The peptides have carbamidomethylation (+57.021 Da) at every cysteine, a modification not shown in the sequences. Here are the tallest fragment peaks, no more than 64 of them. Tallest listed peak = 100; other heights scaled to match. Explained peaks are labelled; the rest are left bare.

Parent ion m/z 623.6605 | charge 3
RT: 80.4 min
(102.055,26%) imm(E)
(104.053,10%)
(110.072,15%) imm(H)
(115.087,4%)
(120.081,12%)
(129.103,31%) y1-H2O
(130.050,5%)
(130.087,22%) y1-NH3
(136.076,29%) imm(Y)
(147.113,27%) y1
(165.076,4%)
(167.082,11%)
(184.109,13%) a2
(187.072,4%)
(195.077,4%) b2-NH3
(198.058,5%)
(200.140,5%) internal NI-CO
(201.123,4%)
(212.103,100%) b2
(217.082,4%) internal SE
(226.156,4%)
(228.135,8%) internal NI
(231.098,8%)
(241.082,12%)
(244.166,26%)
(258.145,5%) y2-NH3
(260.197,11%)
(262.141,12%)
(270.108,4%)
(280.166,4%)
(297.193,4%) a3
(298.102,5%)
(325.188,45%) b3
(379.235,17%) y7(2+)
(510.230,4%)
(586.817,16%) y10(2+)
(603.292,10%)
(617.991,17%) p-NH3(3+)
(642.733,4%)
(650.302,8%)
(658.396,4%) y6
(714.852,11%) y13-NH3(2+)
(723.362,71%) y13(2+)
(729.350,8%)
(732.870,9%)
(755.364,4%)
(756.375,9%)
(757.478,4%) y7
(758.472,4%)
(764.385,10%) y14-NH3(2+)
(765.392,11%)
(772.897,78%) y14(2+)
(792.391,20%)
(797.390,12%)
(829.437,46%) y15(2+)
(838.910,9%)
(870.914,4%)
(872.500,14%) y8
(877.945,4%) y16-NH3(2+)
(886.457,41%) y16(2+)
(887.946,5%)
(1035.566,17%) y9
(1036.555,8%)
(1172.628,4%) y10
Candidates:
- PNIVGSEHYDVARGVQK | high, 99%
Precursor mass error: +3.0 ppm
Intensity explained: 72%
Bond coverage: 10 of 16
From protein: ATP synthase F(1) complex subunit beta, mitochondrial (ATP5F1B, P06576)
Residues: 410-426
Neutral mass: 1867.960 Da
Residues the ladder does not order: G5-E7, A12-Q16

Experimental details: Sampled organism(s): Homo sapiens. The sample: method: Q Exactive, LC-MS/MS. Fragmentation technique: HCD.